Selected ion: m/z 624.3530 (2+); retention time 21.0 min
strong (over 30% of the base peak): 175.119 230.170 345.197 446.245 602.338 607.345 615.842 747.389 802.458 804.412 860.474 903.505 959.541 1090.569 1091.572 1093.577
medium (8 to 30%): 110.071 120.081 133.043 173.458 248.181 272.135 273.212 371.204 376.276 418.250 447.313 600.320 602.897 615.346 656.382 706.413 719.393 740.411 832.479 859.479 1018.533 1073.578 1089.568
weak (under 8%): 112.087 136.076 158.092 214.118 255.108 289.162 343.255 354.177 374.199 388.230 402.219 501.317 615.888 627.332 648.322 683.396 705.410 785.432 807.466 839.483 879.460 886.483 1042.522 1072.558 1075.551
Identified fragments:
- y1 +R, 175.119
- y2 +N, 289.162
- y3 +V, 388.230
- y4 +I, 501.317
- y6 +GF, 705.410
- y7 +P, 802.458
- y8 +T, 903.505
- b1 +(+229.16)-D, 345.197
- b2 +T, 446.245
- b4 +PG, 600.320
- b5 +F, 747.389
- b6 +I, 860.474
- b7 +V, 959.541
- b8 +N, 1073.578
- y1-NH3, 158.092
- y2-NH3, 272.135
- y3-NH3, 371.204
- y7-NH3, 785.432
- y8-NH3, 886.483
- a2, 418.250
- a5, 719.393
- a6, 832.479
- precursor-H2O++, 615.346
- precursor-NH3++, 615.842
- int. VN, 214.118
- imm. R-NH3, 112.087
- imm. F, 120.081
- tag ion, 230.170
Best candidate: (+229.16)-DTPGFIVNR - near certain, 99%
Modifications: a TMT 6/10/11-plex tag on the N-terminus; Calculated monoisotopic mass: 1246.6873 Da; Mass error: +3.3 ppm; Source protein: Hydroxyacyl-coenzyme A dehydrogenase, mitochondrial (HADH, Q16836); Taxon: Homo sapiens; Precursor neutral mass: 1246.691 Da

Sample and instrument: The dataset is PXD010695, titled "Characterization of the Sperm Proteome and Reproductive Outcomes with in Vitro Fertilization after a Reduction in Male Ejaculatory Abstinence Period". Sample source (organism): Homo sapiens. Conditions of this sample: material: sperm from semen; clinical group: normal. The protease here was trypsin. Mass spectrometer Orbitrap Fusion, fragmentation HCD.